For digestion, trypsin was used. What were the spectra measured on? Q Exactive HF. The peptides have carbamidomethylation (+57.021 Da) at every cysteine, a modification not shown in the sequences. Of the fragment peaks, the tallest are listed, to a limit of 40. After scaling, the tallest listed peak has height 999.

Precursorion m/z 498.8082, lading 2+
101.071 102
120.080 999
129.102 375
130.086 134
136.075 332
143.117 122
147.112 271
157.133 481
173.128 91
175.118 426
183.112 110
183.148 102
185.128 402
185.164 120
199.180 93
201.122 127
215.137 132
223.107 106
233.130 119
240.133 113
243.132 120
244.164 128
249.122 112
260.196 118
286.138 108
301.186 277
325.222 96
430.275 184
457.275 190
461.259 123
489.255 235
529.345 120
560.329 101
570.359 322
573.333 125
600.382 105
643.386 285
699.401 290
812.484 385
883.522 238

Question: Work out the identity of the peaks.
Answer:
* 147.112 = y1
* 244.164 = y2
* 301.186 = y3
* 457.275 = y5
* 570.359 = y6
* 699.401 = y7
* 812.484 = y8
* 883.522 = y9
* 185.128 = b2
* 129.102 = y1-H2O
* 130.086 = y1-NH3
* 157.133 = a2

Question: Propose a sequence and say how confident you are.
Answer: LALEIGVGPK
P(correct): 99%

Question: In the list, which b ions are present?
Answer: b2.